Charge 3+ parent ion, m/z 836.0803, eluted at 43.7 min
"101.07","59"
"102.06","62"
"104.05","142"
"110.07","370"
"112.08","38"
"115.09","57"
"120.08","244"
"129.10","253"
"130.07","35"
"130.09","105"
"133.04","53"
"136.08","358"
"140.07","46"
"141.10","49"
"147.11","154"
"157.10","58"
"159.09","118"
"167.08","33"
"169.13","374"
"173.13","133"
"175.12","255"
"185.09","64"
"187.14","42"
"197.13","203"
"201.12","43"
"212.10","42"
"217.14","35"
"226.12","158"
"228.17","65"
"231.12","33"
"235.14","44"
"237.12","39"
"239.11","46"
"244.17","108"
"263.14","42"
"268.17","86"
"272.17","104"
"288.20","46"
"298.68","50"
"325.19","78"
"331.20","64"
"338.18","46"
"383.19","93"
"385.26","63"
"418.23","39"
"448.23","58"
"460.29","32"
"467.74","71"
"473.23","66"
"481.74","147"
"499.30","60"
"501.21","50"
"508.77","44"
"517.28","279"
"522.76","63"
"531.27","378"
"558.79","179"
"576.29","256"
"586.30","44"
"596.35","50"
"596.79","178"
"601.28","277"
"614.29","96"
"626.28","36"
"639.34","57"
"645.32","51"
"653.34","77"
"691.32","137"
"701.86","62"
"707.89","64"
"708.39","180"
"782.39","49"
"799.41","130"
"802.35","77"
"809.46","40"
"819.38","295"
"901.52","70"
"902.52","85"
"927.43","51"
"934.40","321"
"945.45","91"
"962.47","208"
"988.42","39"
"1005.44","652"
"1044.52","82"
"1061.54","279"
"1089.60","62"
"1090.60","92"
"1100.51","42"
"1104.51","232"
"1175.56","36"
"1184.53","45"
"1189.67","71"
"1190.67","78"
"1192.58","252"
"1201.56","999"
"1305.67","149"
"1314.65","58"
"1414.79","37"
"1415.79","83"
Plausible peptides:
- FTDHLK[+57.0215]YVMLPVADQDQC[+57.0215]IR - good, 90%
Mods: carbamidomethylation on K6 and carbamidomethylation on C18; Chemical formula: C110H172N30O33S2; Theoretical neutral mass: 2505.2145 Da; Error: +1.8 ppm; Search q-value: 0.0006; Protein: Haptoglobin (HP, P00738); Residues: 292-311; Organism: Homo sapiens
What each peak is: {"175.12": "y1", "288.20": "y2", "448.23": "y3", "576.29": "y4", "691.32": "y5", "819.38": "y6", "934.40": "y7", "1005.44": "y8", "1104.51": "y9", "1201.56": "y10", "601.28": "y10++", "1314.65": "y11", "501.21": "b4", "614.29": "b5", "799.41": "b6", "962.47": "b7", "481.74": "b7++", "1061.54": "b8", "531.27": "b8++", "1192.58": "b9", "596.79": "b9++", "1305.67": "b10", "653.34": "b10++", "701.86": "b11++", "802.35": "y6-NH3", "988.42": "y8-NH3", "1184.53": "y10-NH3", "231.12": "b2-H2O", "782.39": "b6-NH3", "945.45": "b7-NH3", "473.23": "b7-NH3++", "1044.52": "b8-NH3", "522.76": "b8-NH3++", "1175.56": "b9-NH3", "586.30": "a5", "169.13": "int(PV-CO)", "197.13": "int(PV)", "235.14": "int(YV-CO)", "263.14": "int(YV)", "268.17": "int(PVA)", "383.19": "int(PVAD)", "626.28": "int(PVADQD)", "101.07": "imm(Q)", "104.05": "imm(M)", "110.07": "imm(H)", "120.08": "imm(F)", "133.04": "imm(C(cam))", "136.08": "imm(Y)"}

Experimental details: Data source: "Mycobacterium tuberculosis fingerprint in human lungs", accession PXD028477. The study's record names Homo sapiens and Mycobacterium tuberculosis H37Rv. Protease for the digest: trypsin. Spectra were acquired on Q Exactive HF-X.